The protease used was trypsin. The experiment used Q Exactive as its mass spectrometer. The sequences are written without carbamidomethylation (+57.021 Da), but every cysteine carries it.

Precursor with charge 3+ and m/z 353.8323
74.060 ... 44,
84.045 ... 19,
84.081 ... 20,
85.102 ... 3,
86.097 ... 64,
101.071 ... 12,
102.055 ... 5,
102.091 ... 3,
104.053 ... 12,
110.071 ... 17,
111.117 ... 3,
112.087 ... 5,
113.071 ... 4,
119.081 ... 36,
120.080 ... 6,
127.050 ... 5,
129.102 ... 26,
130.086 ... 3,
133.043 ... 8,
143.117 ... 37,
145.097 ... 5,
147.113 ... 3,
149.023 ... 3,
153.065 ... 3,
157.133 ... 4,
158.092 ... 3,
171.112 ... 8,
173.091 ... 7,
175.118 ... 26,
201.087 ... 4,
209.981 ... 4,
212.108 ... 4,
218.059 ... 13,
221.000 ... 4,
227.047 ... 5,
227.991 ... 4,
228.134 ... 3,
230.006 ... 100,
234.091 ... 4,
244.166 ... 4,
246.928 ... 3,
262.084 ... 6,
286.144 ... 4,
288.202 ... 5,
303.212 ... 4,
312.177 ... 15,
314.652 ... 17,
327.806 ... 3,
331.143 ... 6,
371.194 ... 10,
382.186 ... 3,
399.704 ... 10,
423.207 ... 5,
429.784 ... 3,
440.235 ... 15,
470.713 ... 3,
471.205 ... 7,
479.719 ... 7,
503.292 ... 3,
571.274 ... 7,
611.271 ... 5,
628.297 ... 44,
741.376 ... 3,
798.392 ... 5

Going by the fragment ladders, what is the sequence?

The neutral mass of the precursor (m/z 353.8323, 3+) is 1058.475 Da.

Take water plus a proton (19.018) as the start and read the y series from the C-terminus:
y1 175.118: +156.100 = R
y2 312.177: +137.059 = H
y3 440.235: +128.058 = Q
y4 571.274: +131.039 = M
y5 628.297: +57.023 = G
y6 741.376: +113.079 = L/I
Gap from the last y ion to MH+: 318.11 = an unread stretch

Together the steps give (318.11 Da)LGMQHR, with each open stretch written as its mass. Leu and Ile weigh the same, so both are written L.

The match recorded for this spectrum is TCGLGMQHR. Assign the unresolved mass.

Gap 318.11 -> TC(cam)G (318.100)
Calculated mass 1058.475 Da; observed 1058.475 Da.

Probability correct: 0.99
Ion assignments: 74.060 a1, 84.045 imm Q-NH3, 86.097 imm L/I, 101.071 imm Q, 104.053 imm M, 110.071 imm H, 112.087 imm R-NH3, 133.043 imm C(cam), 143.117 int(GL-CO), 158.092 y1-NH3, 171.112 int(GL), 175.118 y1, 212.108 y3-NH3++, 218.059 int(CG), 228.134 int(GLG), 234.091 a2, 262.084 b2, 286.144 y4++, 312.177 y2, 314.652 y5++, 331.143 int(CGL), 371.194 y6++, 399.704 y7++, 423.207 y3-NH3, 440.235 y3, 471.205 b5-H2O, 479.719 y8++, 571.274 y4, 611.271 y5-NH3, 628.297 y5, 741.376 y6